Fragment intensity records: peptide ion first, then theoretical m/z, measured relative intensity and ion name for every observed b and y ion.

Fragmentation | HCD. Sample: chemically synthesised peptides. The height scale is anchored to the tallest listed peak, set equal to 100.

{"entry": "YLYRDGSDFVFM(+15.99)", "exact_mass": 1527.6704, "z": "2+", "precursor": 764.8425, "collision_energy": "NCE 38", "peaks": [[166.053, 100, "y1"], [277.155, 6, "b2"], [313.122, 65, "y2"], [596.319, 3, "b4"], [711.346, 4, "b5"], [970.427, 63, "b8"], [1117.495, 17, "b9"], [1216.563, 5, "b10"]]}

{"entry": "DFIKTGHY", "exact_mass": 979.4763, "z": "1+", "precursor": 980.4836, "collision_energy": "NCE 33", "peaks": [[263.103, 85, "b2"], [319.140, 91, "y2"], [376.162, 42, "y3"], [477.209, 96, "y4"], [504.282, 7, "b4"], [605.304, 100, "y5"], [662.351, 25, "b6"], [718.388, 19, "y6"], [799.410, 45, "b7"], [865.457, 13, "y7"]]}

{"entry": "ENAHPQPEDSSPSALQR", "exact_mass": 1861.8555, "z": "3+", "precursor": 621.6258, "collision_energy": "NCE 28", "peaks": [[175.119, 3, "y1"], [244.093, 2, "b2"], [303.178, 3, "y2"], [336.195, 69, "y6(2+)"], [379.711, 6, "y7(2+)"], [416.262, 6, "y3"], [452.189, 10, "b4"], [487.299, 10, "y4"], [509.715, 5, "b9(2+)"], [549.242, 1, "b5"], [553.231, 7, "b10(2+)"], [574.331, 20, "y5"], [593.789, 6, "y11(2+)"], [596.747, 4, "b11(2+)"], [671.383, 100, "y6"], [677.300, 21, "b6"], [758.416, 10, "y7"], [810.392, 1, "y15(2+)"], [845.448, 8, "y8"], [903.396, 6, "b8"], [960.474, 9, "y9"], [1018.422, 5, "b9"], [1105.454, 4, "b10"], [1186.570, 1, "y11"], [1192.487, 9, "b11"]]}

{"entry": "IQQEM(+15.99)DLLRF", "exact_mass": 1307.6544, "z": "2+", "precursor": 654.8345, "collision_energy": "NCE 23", "peaks": [[166.086, 2, "y1"], [242.150, 71, "b2"], [322.187, 28, "y2"], [370.208, 14, "b3"], [435.271, 10, "y3"], [499.251, 7, "b4"], [534.263, 27, "y8(2+)"], [548.355, 8, "y4"], [572.295, 61, "b9(2+)"], [598.292, 38, "y9(2+)"], [663.382, 8, "y5"], [761.313, 4, "b6"], [810.418, 15, "y6"], [874.398, 7, "b7"], [939.460, 31, "y7"], [987.482, 11, "b8"], [1067.519, 100, "y8"], [1195.578, 2, "y9"]]}

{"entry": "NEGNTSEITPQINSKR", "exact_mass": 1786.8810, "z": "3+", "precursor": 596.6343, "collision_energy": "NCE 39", "peaks": [[175.119, 19, "y1"], [244.093, 16, "b2"], [301.114, 5, "b3"], [303.214, 2, "y2"], [373.219, 3, "y6(2+)"], [390.246, 5, "y3"], [415.157, 2, "b4"], [421.746, 28, "y7(2+)"], [472.270, 7, "y8(2+)"], [504.289, 18, "y4"], [516.205, 2, "b5"], [617.373, 25, "y5"], [732.279, 2, "b7"], [745.432, 15, "y6"], [842.484, 100, "y7"], [943.532, 32, "y8"], [1056.616, 14, "y9"], [1185.659, 6, "y10"], [1272.691, 5, "y11"], [1373.738, 1, "y12"]]}

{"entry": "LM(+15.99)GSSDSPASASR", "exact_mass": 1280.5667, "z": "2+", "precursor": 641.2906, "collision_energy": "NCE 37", "peaks": [[175.119, 5, "y1"], [261.127, 20, "b2"], [262.151, 5, "y2"], [294.659, 3, "y6(2+)"], [318.148, 6, "b3"], [333.188, 5, "y3"], [405.180, 2, "b4"], [420.220, 7, "y4"], [491.257, 4, "y5"], [584.749, 1, "y12(2+)"], [588.310, 43, "y6"], [675.342, 59, "y7"], [790.369, 19, "y8"], [877.401, 29, "y9"], [964.433, 17, "y10"], [1021.454, 100, "y11"], [1168.490, 2, "y12"]]}

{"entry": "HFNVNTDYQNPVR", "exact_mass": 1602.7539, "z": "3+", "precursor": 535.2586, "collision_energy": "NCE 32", "peaks": [[175.119, 25, "y1"], [186.124, 13, "y3(2+)"], [243.145, 2, "y4(2+)"], [249.627, 2, "b4(2+)"], [274.187, 6, "y2"], [285.135, 32, "b2"], [306.648, 5, "b5(2+)"], [357.172, 10, "b6(2+)"], [371.240, 78, "y3"], [388.706, 2, "y6(2+)"], [399.178, 34, "b3"], [485.283, 100, "y4"], [498.246, 58, "b4"], [612.289, 38, "b5"], [613.342, 65, "y5"], [713.337, 7, "b6"], [776.405, 57, "y6"], [828.363, 53, "b7"], [891.432, 23, "y7"], [991.427, 6, "b8"], [992.480, 13, "y8"], [1119.485, 3, "b9"]]}

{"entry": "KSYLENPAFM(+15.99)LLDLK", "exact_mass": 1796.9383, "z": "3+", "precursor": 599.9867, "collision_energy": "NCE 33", "peaks": [[147.113, 16, "y1"], [216.134, 2, "b2"], [260.197, 27, "y2"], [311.166, 2, "b5(2+)"], [368.187, 8, "b6(2+)"], [374.717, 2, "y6(2+)"], [375.224, 23, "y3"], [379.198, 3, "b3"], [416.714, 6, "b7(2+)"], [448.252, 10, "y7(2+)"], [452.232, 4, "b8(2+)"], [488.308, 18, "y4"], [492.282, 9, "b4"], [525.766, 2, "b9(2+)"], [532.296, 21, "y9(2+)"], [599.284, 2, "b10(2+)"], [601.392, 25, "y5"], [621.324, 14, "b5"], [735.367, 100, "b6"], [748.427, 23, "y6"], [895.496, 47, "y7"], [903.457, 18, "b8"], [966.533, 6, "y8"], [1050.526, 4, "b9"], [1063.586, 3, "y9"], [1197.561, 1, "b10"]]}

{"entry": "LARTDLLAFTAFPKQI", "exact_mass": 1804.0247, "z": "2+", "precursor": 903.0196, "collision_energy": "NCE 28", "peaks": [[260.160, 17, "y2"], [341.230, 3, "b3"], [388.255, 7, "y3"], [427.758, 2, "b8(2+)"], [485.308, 93, "y4"], [501.293, 5, "b9(2+)"], [551.816, 6, "b10(2+)"], [557.304, 12, "b5"], [587.335, 3, "b11(2+)"], [632.377, 16, "y5"], [660.869, 2, "b12(2+)"], [670.388, 3, "b6"], [703.414, 4, "y6"], [709.396, 1, "b13(2+)"], [773.443, 4, "b14(2+)"], [783.472, 8, "b7"], [804.461, 6, "y7"], [837.472, 55, "b15(2+)"], [846.478, 10, "y15(2+)"], [854.509, 13, "b8"], [951.530, 5, "y8"], [1001.578, 11, "b9"], [1022.567, 4, "y9"], [1102.625, 7, "b10"], [1135.651, 2, "y10"], [1173.663, 25, "b11"], [1248.735, 3, "y11"], [1320.731, 100, "b12"], [1545.879, 9, "b14"]]}